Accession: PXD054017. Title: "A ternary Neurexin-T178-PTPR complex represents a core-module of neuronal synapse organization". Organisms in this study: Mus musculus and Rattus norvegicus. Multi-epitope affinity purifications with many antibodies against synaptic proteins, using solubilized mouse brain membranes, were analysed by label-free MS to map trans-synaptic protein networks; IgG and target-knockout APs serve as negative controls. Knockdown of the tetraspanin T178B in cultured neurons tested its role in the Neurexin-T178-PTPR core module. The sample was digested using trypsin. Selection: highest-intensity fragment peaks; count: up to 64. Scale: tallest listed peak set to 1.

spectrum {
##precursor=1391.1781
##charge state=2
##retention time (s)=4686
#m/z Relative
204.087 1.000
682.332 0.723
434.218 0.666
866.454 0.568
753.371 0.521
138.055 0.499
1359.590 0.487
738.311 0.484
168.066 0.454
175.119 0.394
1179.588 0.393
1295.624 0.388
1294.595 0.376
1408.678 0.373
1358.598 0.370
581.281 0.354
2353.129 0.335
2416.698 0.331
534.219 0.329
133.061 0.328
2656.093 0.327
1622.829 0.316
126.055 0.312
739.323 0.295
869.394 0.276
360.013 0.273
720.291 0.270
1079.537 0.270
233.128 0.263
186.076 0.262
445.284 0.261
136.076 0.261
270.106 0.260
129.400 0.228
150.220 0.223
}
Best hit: GTETYGFIQVTLLDTM(+15.99)ELATFC(+57.02)VR [strong]
PTMs: oxidation on M16 and carbamidomethylation on C22 | Formula: C123H193N29O40S2 | Mass error: +0.6 ppm | Explained intensity: 42% | Bonds covered: 8 of 23 | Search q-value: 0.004 | Order not fixed by the main ion series: G1-I8, Q9-L13, D14-E17, C22-V23
Fragment matches: imm(Y) = 136.076 | y_1 = 175.119 | b_3-H2O = 270.106 | y_3 = 434.218 | b_5-H2O = 534.219 | y_4 = 581.281 | y_5 = 682.332 | b_7-H2O = 738.311 | y_6 = 753.371 | y_7 = 866.454 | b_8 = 869.394 | b_11-H2O = 1179.588 | y_11 = 1358.598